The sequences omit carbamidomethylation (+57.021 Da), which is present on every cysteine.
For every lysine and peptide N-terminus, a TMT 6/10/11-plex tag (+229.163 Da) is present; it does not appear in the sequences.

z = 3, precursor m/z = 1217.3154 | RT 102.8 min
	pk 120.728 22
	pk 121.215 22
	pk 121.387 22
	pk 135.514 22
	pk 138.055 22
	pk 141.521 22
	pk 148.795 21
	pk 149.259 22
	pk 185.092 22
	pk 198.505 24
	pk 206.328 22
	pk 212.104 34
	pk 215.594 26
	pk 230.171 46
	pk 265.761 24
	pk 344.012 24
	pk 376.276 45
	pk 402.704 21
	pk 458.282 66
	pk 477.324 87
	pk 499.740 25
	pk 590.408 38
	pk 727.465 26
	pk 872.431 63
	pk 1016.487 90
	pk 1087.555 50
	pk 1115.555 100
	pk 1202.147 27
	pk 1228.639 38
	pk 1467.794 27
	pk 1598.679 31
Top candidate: IDGGAGGDSGVLLTAQTITSESASTTTTTHITK
How sure: 90%
Elemental formula: C148[13C]8H263N39[15N]2O58
Theoretical neutral mass: 3648.9100 Da
Mass error: +3.9 ppm
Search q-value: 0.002
Protein match: Band 4.1-like protein 2 (Epb41l2, O70318)
Protein's organism: Mus musculus
Matched peaks: 230.171 = cleaved tag, 376.276 = y1, 458.282 = b2, 477.324 = y2, 590.408 = y3, 727.465 = y4, 872.431 = b8, 1016.487 = b10, 1087.555 = a11, 1115.555 = b11, 1228.639 = b12

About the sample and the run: Species of origin: Mus musculus. Protease used: trypsin. Spectrometer: Orbitrap Fusion Lumos.